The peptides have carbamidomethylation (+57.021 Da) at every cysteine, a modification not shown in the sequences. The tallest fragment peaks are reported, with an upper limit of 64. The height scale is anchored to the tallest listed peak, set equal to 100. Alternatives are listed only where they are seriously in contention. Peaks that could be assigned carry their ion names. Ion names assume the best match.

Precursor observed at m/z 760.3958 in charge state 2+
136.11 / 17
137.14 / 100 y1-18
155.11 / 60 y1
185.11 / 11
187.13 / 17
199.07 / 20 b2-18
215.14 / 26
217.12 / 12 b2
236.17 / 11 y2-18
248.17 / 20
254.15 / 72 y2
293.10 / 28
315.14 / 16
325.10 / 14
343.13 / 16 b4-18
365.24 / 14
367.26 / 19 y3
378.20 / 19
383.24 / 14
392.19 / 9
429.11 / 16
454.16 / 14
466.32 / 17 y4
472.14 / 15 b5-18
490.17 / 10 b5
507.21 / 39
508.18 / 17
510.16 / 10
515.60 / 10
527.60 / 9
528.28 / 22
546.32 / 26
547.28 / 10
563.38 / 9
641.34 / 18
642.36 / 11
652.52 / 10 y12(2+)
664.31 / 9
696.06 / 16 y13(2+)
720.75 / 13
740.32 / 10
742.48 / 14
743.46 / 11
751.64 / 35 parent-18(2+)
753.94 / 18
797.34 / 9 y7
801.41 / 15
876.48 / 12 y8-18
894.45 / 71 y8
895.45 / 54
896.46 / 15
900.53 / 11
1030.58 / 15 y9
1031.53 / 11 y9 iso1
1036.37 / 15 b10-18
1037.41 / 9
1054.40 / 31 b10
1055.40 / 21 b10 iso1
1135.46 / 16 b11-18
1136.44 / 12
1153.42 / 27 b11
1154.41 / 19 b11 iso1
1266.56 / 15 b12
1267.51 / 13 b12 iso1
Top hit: ESGSEK(+8)PSEDVLVK(+8) (prob. 98%)
Precursor error: +1.5 ppm
Share of listed intensity explained: 53%
Cleavages seen: 9 of 13
Taxon: Homo sapiens
Stretches of unproven order: G3-E5, S8-D10

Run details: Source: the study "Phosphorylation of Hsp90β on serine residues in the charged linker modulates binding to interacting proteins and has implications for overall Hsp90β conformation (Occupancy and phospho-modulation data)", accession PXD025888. Sample source (organism): Homo sapiens. Which instrument? Orbitrap Fusion. Expect fragment mass errors of up to 0.5 m/z.